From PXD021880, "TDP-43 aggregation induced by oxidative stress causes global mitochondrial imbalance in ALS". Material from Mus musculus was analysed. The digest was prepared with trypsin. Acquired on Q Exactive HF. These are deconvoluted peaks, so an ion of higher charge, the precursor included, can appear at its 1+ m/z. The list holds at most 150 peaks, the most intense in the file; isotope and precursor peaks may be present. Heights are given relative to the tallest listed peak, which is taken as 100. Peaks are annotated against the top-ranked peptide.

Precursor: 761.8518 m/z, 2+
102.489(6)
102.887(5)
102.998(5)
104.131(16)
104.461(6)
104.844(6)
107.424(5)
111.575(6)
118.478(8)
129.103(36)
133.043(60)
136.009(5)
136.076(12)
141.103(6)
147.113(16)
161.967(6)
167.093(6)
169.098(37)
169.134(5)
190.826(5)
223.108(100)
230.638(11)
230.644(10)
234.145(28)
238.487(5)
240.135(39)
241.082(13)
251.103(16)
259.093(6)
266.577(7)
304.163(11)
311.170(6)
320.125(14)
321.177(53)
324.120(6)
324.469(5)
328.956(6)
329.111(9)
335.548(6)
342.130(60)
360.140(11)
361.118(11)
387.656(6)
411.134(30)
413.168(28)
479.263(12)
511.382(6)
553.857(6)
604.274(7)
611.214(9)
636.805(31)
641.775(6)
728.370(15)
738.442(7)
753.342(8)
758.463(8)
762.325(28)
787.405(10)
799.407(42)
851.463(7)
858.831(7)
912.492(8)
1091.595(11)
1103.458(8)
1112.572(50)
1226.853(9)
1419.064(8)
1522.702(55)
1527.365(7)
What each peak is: y1-H2O at 129.103, imm C(cam) at 133.043, imm Y at 136.076, y1 at 147.113, a2 at 223.108, y2 at 234.145, b2 at 251.103, y3 at 321.177, internal-C[Carbamidomethyl]AE at 361.118, b3 at 411.134, b5 at 611.214, y11++ at 636.805, y6 at 728.370, parent-NH3++ at 753.342, y7 at 799.407, y8 at 912.492, b9 at 1103.458, y10 at 1112.572, parent at 1522.702
Rank 1: SYC[Carbamidomethyl]AEIAH[Carbamidomethyl]NVSSK
Confidence: favoured